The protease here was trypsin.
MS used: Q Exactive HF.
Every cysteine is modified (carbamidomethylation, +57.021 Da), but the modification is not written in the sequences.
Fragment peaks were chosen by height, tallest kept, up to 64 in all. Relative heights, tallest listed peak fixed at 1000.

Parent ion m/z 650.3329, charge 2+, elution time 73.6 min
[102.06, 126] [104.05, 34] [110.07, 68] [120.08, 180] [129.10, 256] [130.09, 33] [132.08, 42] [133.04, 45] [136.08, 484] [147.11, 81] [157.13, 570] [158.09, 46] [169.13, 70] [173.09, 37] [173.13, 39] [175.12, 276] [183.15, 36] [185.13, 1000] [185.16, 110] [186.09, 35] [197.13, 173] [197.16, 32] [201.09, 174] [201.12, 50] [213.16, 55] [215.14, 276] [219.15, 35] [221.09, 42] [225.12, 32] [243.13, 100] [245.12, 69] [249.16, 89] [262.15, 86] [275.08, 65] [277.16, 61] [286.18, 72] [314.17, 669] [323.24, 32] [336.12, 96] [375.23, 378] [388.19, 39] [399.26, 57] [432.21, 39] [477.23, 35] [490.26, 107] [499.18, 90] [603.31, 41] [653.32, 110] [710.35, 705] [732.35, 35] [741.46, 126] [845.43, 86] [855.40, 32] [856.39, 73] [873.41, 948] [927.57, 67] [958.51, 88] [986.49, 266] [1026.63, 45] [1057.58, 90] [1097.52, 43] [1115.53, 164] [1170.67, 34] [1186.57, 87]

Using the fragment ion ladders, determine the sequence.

Precursor at m/z 650.3329 and 2+, hence neutral mass 1298.651 Da.

Series: y; read from: C-terminus; start: water plus a proton (19.018):
y1 175.12: +156.10 = R
y2 262.15: +87.03 = S
y3 375.23: +113.08 = L/I
y4 490.26: +115.03 = D
y5 653.32: +163.06 = Y
y6 710.35: +57.03 = G
y7 873.41: +163.06 = Y
y8 986.49: +113.08 = L/I
y9 1115.53: +129.04 = E
y10 1186.57: +71.04 = A
Whole peptide (MH+) minus the last y ion: 113.09 = L/I

b-ion ladder, read starting at the N-terminus, from a single proton (1.007):
b2 185.13: +184.12 = tentatively A + L/I, order unknown
b3 314.17: +129.04 = E

The assignment is LAEIYGYDISR, and calculation gives its mass as 1298.651 Da. The mass differences alone cannot distinguish L from I.

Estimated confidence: 99%
Identified fragments:
102.06: Imm-E
136.08: Imm-Y
157.13: a2
158.09: y1-NH3
173.09: internal AE-CO
173.13: internal IS-CO
175.12: y1
185.13: b2
201.09: internal AE
201.12: internal IS
215.14: internal EI-CO
221.09: internal YG
225.12: internal EI-H2O
243.13: internal EI
245.12: y2-NH3
249.16: internal IY-CO
262.15: y2
277.16: internal IY
286.18: a3
314.17: b3
336.12: internal GYD
375.23: y3
477.23: internal AEIY
490.26: y4
499.18: internal YGYD
653.32: y5
710.35: y6
855.40: y7-H2O
873.41: y7
986.49: y8
1097.52: y9-H2O
1115.53: y9
1186.57: y10